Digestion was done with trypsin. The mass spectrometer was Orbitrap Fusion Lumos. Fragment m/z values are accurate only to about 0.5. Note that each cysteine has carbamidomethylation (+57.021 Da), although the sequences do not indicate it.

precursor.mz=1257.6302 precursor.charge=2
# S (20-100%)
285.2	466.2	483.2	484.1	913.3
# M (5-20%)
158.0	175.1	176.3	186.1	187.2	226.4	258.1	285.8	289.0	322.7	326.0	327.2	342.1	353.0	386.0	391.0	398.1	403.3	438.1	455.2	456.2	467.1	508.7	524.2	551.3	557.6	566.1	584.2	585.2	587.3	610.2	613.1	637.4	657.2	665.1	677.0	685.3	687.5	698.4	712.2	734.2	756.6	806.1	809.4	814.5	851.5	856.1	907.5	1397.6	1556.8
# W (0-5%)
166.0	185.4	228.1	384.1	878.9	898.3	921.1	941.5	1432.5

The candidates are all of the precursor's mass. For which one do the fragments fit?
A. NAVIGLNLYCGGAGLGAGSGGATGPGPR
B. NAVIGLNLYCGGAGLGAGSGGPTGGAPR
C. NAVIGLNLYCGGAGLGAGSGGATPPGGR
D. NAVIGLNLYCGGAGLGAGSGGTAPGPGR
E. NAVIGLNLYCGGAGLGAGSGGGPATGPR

Final answer: C, NAVIGLNLYCGGAGLGAGSGGATPPGGR. Matched ions (b and y): 12 for A, 10 for B, 14 for C, 12 for D and 10 for E.

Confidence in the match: 99%
Annotated peaks: 483.2 y5, 466.2 y5-NH3, 285.2 b3, 484.1 y5 isotope, 913.3 y11, 398.1 b4, 186.1 b2, 712.2 y8, 158.0 a2 or y1-NH3, 467.1 y5-NH3 isotope, 584.2 y6, 551.3 b6-NH3, 438.1 b5-NH3, 455.2 b5, 851.5 y20-H2O++, 566.1 y6-H2O, 175.1 y1, 289.0 y3, 941.5 b9-NH3